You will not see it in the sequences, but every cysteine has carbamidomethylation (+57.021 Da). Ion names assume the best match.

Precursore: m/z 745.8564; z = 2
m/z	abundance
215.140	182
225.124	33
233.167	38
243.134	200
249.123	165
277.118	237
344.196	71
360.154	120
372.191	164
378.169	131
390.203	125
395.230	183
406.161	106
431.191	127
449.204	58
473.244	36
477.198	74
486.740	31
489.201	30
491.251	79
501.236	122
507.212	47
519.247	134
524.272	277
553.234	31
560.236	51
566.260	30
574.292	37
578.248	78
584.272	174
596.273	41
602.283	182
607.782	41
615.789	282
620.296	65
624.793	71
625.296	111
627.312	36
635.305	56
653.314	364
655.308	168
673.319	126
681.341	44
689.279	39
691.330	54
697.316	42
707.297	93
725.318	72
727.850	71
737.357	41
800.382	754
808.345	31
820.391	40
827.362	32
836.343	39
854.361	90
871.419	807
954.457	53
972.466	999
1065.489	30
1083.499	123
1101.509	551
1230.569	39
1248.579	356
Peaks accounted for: y3 +FTK = 395.230, y4 +E = 524.272, y5 +E = 653.314, y6 +F = 800.382, y7 +A = 871.419, y8 +T = 972.466, y8++ = 486.740, y9 +E = 1101.509, y10 +F = 1248.579, y10++ = 624.793, y11++ +L = 681.341, b2 +EL = 243.134, b3 +F = 390.203, b4 +E = 519.247, b5 +T = 620.296, b6 +A = 691.330, y5-H2O = 635.305, y8-H2O = 954.457, y9-H2O = 1083.499, y10-H2O = 1230.569, y10-H2O++ = 615.789, b2-H2O = 225.124, b3-H2O = 372.191, b4-H2O = 501.236, b5-H2O = 602.283, b6-H2O = 673.319, b7-H2O = 820.391, a2 = 215.140, a4 = 491.251, internal FT = 249.123, internal FE = 277.118, internal FET-H2O = 360.154, internal FET = 378.169, internal FEE = 406.161, internal FETA = 449.204, internal AFEE = 477.198, internal EEFT = 507.212
Proposed sequence: ELFETAFEEFTK [high]
Calculated monoisotopic mass: 1489.6977 Da; Bonds covered: 9 of 11; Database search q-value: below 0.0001; Measured neutral mass: 1489.698 Da

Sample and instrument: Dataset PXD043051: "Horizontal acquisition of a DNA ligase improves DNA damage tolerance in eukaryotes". Organism(s): Adineta vaga. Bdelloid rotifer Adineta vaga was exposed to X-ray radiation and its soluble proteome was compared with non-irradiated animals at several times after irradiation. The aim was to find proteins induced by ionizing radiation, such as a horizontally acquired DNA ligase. Recorded for this sample: material: whole animal soluble protein extract. Proteolytic enzyme: trypsin. The mass spectrometer was timsTOF Pro.